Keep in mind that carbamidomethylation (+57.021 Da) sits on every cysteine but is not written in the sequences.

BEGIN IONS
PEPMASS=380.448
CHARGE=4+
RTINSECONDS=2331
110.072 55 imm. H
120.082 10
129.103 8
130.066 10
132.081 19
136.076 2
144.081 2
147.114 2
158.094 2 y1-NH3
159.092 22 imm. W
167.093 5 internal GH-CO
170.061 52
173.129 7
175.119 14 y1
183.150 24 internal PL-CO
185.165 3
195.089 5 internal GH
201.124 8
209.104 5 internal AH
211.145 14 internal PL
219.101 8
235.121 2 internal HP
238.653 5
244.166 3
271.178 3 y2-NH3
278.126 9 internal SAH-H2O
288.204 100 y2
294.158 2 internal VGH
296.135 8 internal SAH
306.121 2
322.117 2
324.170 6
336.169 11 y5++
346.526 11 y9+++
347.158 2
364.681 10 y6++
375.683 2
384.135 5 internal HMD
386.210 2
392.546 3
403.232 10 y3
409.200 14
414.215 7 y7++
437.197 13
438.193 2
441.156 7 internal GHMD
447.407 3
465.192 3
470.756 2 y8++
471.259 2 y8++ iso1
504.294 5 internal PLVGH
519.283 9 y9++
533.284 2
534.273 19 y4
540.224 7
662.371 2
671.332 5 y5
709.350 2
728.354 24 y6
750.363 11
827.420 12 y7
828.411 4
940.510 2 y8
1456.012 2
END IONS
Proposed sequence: WSAHPLVGHMDLR (99%)
Mods: none
Chemical formula: C68H103N21O17S
Intensity explained: 65%
Bond coverage: 9 of 12
Species: Homo sapiens

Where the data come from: Material from Homo sapiens was analysed. Fragmentation technique: HCD.